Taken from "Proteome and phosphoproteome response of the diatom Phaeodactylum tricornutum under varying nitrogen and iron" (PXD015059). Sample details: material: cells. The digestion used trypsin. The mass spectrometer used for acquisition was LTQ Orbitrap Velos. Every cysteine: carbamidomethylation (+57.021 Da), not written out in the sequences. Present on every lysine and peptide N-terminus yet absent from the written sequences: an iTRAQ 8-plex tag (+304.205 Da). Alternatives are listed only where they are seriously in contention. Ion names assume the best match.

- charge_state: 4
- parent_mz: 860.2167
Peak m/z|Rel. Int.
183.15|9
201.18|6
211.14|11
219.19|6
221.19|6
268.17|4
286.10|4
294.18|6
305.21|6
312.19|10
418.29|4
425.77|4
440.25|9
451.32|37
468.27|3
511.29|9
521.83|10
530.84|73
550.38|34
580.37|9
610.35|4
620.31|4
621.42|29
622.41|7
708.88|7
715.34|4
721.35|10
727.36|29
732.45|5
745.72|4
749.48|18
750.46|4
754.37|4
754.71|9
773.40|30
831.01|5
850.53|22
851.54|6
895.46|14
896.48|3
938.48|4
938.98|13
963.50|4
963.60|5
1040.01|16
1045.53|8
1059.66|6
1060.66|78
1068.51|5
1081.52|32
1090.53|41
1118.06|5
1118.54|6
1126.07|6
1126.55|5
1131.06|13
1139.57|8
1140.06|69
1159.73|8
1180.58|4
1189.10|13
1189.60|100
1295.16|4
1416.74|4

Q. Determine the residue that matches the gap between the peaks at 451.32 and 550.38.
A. Gap of 99.06 observed, consistent with residue mass 99.07 for valine (V).

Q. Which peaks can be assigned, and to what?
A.
451.32 y1
550.38 y2
621.42 y3
749.48 y4
850.53 y5
425.77 y5^2
963.60 y6
1060.66 y7
530.84 y7^2
1159.73 y8
580.37 y8^2
1416.74 b7
708.88 b7^2
773.40 b8^2
895.46 b10^2
938.98 b11^2
1040.01 b13^2
1090.53 b14^2
1140.06 b15^2
1189.60 b16^2
732.45 y4-NH3
521.83 y7-H2O^2
1118.06 y18-NH3^2
1081.52 b14-H2O^2
1131.06 b15-H2O^2
183.15 PL-CO internal
211.14 PL internal
294.18 PLT-H2O internal
312.19 PLT internal
440.25 PLTQ internal
511.29 PLTQA internal
610.35 PLTQAV internal
305.21 intact tag

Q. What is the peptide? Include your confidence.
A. YQASKDDEPFSSDTVVPLTQAVK
Confidence: confident
Runners-up: none

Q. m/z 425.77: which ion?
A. m/z 425.77 is identified as y5^2, representing the last 5 residues (TQAVK), charge 2+.

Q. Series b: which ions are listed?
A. b7, b8, b10, b11, b13, b14, b15 and b16.